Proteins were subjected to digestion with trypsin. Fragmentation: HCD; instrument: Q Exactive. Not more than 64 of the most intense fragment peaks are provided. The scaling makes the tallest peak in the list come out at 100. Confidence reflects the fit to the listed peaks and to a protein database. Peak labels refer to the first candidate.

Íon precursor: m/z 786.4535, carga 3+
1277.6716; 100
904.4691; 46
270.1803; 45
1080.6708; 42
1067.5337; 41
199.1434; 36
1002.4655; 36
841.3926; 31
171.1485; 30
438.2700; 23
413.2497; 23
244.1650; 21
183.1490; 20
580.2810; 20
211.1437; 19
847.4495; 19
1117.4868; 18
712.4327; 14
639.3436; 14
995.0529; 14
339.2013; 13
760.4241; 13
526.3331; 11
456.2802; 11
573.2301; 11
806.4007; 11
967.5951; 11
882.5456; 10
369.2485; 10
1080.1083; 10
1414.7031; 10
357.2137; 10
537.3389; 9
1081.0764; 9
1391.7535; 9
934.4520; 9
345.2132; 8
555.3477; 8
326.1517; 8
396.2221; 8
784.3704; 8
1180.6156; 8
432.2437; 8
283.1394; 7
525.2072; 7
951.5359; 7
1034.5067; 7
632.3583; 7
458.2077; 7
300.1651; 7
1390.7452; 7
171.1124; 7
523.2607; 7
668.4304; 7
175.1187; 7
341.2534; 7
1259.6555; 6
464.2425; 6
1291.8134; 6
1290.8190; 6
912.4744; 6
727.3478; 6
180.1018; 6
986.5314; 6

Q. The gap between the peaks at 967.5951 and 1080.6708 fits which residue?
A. Taking the difference yields 113.0757, in agreement with leucine or isoleucine (L/I), residue mass 113.0841.

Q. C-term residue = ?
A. The residue is lysine (K).

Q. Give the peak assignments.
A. int VA 171.1124, a2 171.1485, int IP-CO 183.1490, b2 199.1434, int IP 211.1437, y2 244.1650, b3 270.1803, int GNK 300.1651, a4 341.2534, y3 345.2132, int VAVS 357.2137, b4 369.2485, int IGNK 413.2497, y4 432.2437, b5-H2O 438.2700, b5 456.2802, b6-H2O 537.3389, b6 555.3477, y6 632.3583, y13(2+) 639.3436, b7 668.4304, y8 760.4241, y9 847.4495, y10 904.4691, y19(2+) 951.5359, b10 967.5951, y20-NH3(2+) 986.5314, y20(2+) 995.0529, y11 1067.5337, y22(2+) 1080.1083, b11 1080.6708, y12 1180.6156, y13-H2O 1259.6555, y13 1277.6716, b13 1290.8190, b13 iso1 1291.8134, y14 1390.7452, y14 iso1 1391.7535

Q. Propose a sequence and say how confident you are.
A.
* VVAVSVIGNKIPLYGSGASLSTPK - 0.99

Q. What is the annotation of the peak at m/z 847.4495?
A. Assignment for m/z 847.4495: y9, i.e. the last 9 residues (SGASLSTPK), charge 1+.

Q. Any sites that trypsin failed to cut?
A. n = 1; after K10.

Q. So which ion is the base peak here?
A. Identity of m/z 1277.6716: y13 - the last 13 residues (PLYGSGASLSTPK), charge 1+.

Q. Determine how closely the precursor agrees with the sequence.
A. Compared with the calculated m/z (786.4528), the error amounts to +0.9 ppm.